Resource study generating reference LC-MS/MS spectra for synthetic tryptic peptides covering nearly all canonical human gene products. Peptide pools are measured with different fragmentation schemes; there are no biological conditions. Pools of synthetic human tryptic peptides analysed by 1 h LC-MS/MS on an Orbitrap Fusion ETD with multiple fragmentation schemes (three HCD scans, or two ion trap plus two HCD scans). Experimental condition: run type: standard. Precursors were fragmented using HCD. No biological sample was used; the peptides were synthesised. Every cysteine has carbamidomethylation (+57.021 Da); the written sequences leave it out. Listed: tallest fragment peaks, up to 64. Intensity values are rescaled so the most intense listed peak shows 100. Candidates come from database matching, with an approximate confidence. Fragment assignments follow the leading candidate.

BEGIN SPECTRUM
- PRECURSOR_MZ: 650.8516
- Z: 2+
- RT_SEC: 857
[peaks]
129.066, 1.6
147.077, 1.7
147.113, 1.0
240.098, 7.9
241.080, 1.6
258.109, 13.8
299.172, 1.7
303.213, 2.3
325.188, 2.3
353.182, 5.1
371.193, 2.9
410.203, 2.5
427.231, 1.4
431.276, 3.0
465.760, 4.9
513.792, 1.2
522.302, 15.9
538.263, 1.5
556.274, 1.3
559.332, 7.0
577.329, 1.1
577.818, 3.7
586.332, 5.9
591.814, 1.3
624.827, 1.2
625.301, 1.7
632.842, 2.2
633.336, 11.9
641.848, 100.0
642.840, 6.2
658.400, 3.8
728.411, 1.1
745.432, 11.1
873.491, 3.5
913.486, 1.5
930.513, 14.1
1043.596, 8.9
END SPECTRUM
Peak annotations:
147.113	y_1
303.213	y_2
431.276	y_3
559.332	y_4
658.400	y_5
745.432	y_6
873.491	y_7
930.513	y_8
465.760	y_8(2+)
1043.596	y_9
522.302	y_9(2+)
586.332	y_10(2+)
258.109	b_2
371.193	b_3
556.274	b_5
728.411	y_6-NH3
913.486	y_8-NH3
513.792	y_9-NH3(2+)
577.329	y_10-H2O(2+)
577.818	y_10-NH3(2+)
240.098	b_2-H2O
241.080	b_2-NH3
353.182	b_3-H2O
410.203	b_4-H2O
538.263	b_5-H2O
625.301	b_6-H2O
641.848	parent-H2O(2+)
299.172	int. QLG
427.231	int. QLGQ
Proposed sequence: EQLGQSVQQRK (confident, 99%)
Mods: none
Formula: C53H93N19O19
Calculated mass: 1299.6895 Da
Mass error: -0.7 ppm
Bond coverage: 10 of 10
Neutral mass: 1299.689 Da
Stretches of unproven order: none